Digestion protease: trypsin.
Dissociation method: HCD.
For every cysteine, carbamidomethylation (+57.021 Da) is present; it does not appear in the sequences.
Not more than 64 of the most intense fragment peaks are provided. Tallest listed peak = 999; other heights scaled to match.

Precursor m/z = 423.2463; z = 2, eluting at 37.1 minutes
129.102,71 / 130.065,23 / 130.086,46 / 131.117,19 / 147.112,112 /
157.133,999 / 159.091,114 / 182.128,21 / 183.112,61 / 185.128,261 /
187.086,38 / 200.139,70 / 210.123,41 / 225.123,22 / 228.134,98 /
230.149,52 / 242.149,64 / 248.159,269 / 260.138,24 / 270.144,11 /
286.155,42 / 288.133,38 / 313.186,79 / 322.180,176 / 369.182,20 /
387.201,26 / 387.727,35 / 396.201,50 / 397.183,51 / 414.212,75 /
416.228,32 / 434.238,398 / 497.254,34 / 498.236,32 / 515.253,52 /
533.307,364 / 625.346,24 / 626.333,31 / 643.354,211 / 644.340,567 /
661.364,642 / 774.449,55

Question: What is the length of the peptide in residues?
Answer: It has 7 residues.

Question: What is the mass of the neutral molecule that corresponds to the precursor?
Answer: With 1.00728 as the proton mass, (m/z − 1.00728) × 2 = 844.478 Da.

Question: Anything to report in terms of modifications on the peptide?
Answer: No modification to report.

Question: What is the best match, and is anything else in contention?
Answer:
1. ALQVWTK, almost certain

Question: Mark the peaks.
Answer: 147.112 y_1, 248.159 y_2, 434.238 y_3, 533.307 y_4, 661.364 y_5, 774.449 y_6, 387.727 y_6²⁺, 185.128 b_2, 313.186 b_3, 129.102 y_1-H2O, 130.086 y_1-NH3, 230.149 y_2-H2O, 416.228 y_3-H2O, 643.354 y_5-H2O, 644.340 y_5-NH3, 322.180 y_5-H2O²⁺, 157.133 a_2, 200.139 int QV-CO, 228.134 int QV, 242.149 int LQ, 260.138 int WT-CO, 286.155 int VW, 288.133 int WT, 387.201 int VWT, 414.212 int QVW, 159.091 imm(W)

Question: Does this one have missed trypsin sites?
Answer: Count: 0.

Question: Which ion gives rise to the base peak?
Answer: Peak m/z 157.133 -> a_2: the first 2 residues (AL), charge 1+, minus CO.